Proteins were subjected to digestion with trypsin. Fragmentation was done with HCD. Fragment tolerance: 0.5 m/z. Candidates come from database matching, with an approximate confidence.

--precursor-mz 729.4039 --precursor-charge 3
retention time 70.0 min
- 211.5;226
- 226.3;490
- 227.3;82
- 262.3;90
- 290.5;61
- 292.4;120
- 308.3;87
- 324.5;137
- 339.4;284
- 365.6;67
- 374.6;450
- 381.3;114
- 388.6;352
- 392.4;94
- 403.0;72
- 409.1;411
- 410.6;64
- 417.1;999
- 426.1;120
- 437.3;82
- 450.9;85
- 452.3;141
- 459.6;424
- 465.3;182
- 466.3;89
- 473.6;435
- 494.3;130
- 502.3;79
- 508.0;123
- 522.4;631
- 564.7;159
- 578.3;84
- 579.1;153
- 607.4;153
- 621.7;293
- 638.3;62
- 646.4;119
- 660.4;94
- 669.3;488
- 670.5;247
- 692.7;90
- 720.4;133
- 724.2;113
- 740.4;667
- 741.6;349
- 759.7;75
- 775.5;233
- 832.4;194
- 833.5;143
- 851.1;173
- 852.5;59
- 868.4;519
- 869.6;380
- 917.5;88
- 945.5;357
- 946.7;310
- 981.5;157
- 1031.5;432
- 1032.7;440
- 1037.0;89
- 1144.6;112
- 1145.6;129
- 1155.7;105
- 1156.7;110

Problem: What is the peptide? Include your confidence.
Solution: PQLIWHGLPLYQAFLFSR
How sure: very high

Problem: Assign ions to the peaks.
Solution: {"b2": 226.3, "y2": 262.3, "b3": 339.4, "b6^2+": 388.6, "y3": 409.1, "b7^2+": 417.1, "b4": 452.3, "b8^2+": 473.6, "y4": 522.4, "b10^2+": 578.3, "y14^3+": 579.1, "y10^2+": 621.7, "b5": 638.3, "y5": 669.3, "y5 iso1": 670.5, "b12^2+": 724.2, "y6": 740.4, "y6 iso1": 741.6, "b13^2+": 759.7, "b7": 832.4, "y7": 868.4, "a8": 917.5, "b8": 945.5, "y16^2+": 981.5, "y8": 1031.5, "y9": 1144.6, "b10": 1155.7}

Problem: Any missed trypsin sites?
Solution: No missed sites.

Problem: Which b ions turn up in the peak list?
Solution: b2, b3, b4, b5, b6, b7, b8, b10, b12 and b13.